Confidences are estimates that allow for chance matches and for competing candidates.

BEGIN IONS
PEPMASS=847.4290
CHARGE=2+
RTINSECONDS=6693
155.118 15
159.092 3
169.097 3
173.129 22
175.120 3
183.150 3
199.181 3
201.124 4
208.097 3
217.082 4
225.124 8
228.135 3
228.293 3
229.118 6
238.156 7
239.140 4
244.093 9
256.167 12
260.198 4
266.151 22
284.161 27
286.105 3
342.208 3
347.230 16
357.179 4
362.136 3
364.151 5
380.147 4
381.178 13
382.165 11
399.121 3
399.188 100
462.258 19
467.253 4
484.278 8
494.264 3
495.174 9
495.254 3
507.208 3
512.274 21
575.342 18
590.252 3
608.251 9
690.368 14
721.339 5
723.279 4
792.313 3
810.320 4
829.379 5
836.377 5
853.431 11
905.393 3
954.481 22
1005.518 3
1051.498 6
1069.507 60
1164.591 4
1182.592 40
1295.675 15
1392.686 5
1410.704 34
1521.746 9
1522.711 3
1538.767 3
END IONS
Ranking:
1. (ac)-IQDLIDTYDIDSLK 70%
Fragment matches: 173.13: internal SL-CO | 201.12: internal SL | 217.08: internal DT | 229.12: internal DL | 244.09: internal QD | 256.17: a2 | 260.20: y2 | 266.15: b2-H2O | 284.16: b2 | 347.23: y3 | 357.18: internal QDL | 362.14: internal DTY-H2O | 380.15: internal DTY | 381.18: b3-H2O | 382.17: b3-NH3 | 399.19: b3 | 462.26: y4 | 484.28: a4 | 494.26: b4-H2O | 495.17: internal DTYD | 507.21: internal YDID | 512.27: b4 | 575.34: y5 | 690.37: y6 | 853.43: y7 | 954.48: y8 | 1051.50: y9-H2O | 1069.51: y9 | 1164.59: y10-H2O | 1182.59: y10 | 1295.68: y11 | 1392.69: y12-H2O | 1410.70: y12 | 1521.75: y13-NH3 | 1538.77: y13

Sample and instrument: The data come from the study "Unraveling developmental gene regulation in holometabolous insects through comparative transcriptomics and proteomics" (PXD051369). Sample origin: Bombyx mori. Sample conditions: material: whole animal; time: pupa, day 3 post-pupation; stage: pupa. Peptides were produced with trypsin as the protease. Instrument and fragmentation method: Orbitrap Exploris 480, HCD.